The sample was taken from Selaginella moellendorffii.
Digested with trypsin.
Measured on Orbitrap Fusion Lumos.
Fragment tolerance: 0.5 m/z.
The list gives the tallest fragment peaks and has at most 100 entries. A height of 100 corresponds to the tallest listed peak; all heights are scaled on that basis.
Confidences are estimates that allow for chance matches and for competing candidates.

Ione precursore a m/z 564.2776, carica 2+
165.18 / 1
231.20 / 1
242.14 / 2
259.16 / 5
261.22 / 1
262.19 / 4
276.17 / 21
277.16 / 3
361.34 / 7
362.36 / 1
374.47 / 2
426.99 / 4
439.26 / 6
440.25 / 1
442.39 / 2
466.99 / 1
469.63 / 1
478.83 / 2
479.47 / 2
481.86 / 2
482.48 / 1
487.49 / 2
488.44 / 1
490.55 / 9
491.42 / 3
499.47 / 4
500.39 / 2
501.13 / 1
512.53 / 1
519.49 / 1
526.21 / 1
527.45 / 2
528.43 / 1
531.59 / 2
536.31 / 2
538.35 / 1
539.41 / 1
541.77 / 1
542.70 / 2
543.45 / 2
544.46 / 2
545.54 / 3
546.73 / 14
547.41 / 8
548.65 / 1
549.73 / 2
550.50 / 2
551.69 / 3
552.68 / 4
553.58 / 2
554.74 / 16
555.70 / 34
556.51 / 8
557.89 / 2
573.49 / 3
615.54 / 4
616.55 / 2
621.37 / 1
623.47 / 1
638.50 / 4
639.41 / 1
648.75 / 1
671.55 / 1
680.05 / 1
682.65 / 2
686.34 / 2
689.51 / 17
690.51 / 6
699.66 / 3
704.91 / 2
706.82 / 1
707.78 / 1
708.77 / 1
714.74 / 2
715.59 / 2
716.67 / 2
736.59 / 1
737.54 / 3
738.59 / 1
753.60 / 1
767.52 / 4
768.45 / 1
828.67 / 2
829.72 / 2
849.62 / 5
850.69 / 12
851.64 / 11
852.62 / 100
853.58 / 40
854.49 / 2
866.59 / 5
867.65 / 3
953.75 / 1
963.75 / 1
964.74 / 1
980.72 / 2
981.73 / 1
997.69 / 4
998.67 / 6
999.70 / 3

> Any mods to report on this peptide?
No modification to report.

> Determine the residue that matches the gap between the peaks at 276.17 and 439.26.
The gap equals 163.09 and corresponds to tyrosine (Y), which has a residue mass of 163.06.

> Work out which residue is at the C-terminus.
Arginine [R].

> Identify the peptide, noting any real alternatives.
FQYQAEVSR (very high, 99%)

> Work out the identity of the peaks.
852.62: y(7) | 853.58: y(7) isotope | 555.70: precursor-H2O(2+) | 276.17: b(2) | 689.51: y(6) | 490.55: y(4) | 361.34: y(3) | 690.51: y(6) isotope | 439.26: b(3) | 866.59: b(7) | 849.62: b(7)-NH3 | 638.50: b(5) | 767.52: b(6) | 426.99: y(7)(2+) | 262.19: y(2) | 491.42: y(4) isotope | 867.65: b(7) isotope | 544.46: y(5)-NH3 | 543.45: y(5)-H2O | 768.45: b(6) isotope | 639.41: b(5) isotope | 440.25: b(3) isotope | 362.36: y(3) isotope

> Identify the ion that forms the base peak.
m/z 852.62, ion y(7), the last 7 residues (YQAEVSR), charge 1+.

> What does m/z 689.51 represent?
m/z 689.51 is identified as y(6), representing the last 6 residues (QAEVSR), charge 1+.